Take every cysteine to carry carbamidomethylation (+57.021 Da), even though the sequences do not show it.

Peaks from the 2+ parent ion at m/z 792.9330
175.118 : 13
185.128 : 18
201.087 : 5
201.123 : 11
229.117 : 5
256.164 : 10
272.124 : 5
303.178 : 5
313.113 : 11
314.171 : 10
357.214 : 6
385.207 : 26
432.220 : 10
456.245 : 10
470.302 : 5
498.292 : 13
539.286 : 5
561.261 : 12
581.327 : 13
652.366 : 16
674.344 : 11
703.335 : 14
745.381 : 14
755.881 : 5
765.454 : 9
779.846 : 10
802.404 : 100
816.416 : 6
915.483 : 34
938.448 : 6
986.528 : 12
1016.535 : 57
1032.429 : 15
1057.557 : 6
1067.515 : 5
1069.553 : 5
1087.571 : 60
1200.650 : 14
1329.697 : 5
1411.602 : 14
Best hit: LAAELATLGALEQ[+0.9840]QR (0.90); else LAAELATLGALEQQ[+0.9840]R (0.10)
The site of the modification is ambiguous.
Modified residues: deamidation on Q13; Chemical formula: C68H117N19O24; Precursor mass error: -0.3 ppm; Backbone bonds with an ion: 13 of 14; From protein: Protein FAM98C (FAM98C, Q17RN3); Location: 46-60; Order taken from the database: L1-A2
What each peak is under the best match:
175.118 : 13 "y1"
185.128 : 18 "b2"
201.087 : 5 "internal AE"
201.123 : 11 "?"
229.117 : 5 "?"
256.164 : 10 "b3"
272.124 : 5 "internal AAE"
303.178 : 5 "y2"
313.113 : 11 "?"
314.171 : 10 "internal AEL"
357.214 : 6 "a4"
385.207 : 26 "b4"
432.220 : 10 "y3"
456.245 : 10 "?"
470.302 : 5 "?"
498.292 : 13 "b5"
539.286 : 5 "?"
561.261 : 12 "y4"
581.327 : 13 "?"
652.366 : 16 "b7-H2O"
674.344 : 11 "y5"
703.335 : 14 "?"
745.381 : 14 "y6"
755.881 : 5 "?"
765.454 : 9 "b8-H2O"
779.846 : 10 "?"
802.404 : 100 "y7"
816.416 : 6 "?"
915.483 : 34 "y8"
938.448 : 6 "?"
986.528 : 12 "?"
1016.535 : 57 "y9"
1032.429 : 15 "?"
1057.557 : 6 "?"
1067.515 : 5 "?"
1069.553 : 5 "y10-H2O"
1087.571 : 60 "y10"
1200.650 : 14 "y11"
1329.697 : 5 "y12"
1411.602 : 14 "?"

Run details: Material from Homo sapiens was analysed. Enzymatic digestion was performed using trypsin. Fragmentation technique: HCD.